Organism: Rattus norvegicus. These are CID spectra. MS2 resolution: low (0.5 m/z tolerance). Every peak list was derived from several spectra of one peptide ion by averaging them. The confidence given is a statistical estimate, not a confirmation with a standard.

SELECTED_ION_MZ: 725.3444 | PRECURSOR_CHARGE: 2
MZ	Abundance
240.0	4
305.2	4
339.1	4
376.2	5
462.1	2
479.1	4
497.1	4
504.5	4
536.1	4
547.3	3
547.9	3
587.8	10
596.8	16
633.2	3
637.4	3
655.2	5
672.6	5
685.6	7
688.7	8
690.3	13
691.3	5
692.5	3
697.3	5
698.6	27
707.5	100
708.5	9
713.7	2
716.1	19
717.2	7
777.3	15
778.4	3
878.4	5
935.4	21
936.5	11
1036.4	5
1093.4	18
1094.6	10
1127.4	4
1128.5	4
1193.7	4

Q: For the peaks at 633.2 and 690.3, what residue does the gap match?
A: Gap 57.1: glycine (G), residue mass 57.0.

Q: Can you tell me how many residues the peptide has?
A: 15 residues long.

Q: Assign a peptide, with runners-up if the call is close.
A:
  EQVGTGTSGEQAGTK (0.99)

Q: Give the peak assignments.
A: 305.2 is y3, 376.2 is y4, 633.2 is y6, 690.3 is y7, 777.3 is y8, 878.4 is y9, 935.4 is y10, 1036.4 is y11, 1093.4 is y12, 547.3 is y12^2+, 596.8 is y13^2+, 587.8 is y13-H2O^2+, 240.0 is b2-H2O, 339.1 is b3-H2O, 497.1 is b5-H2O, 655.2 is b7-H2O, 1127.4 is b12-H2O, 1128.5 is b12-NH3, 716.1 is prec-H2O^2+, 691.3 is y7 M+1, 778.4 is y8 M+1, 936.5 is y10 M+1, 1094.6 is y12 M+1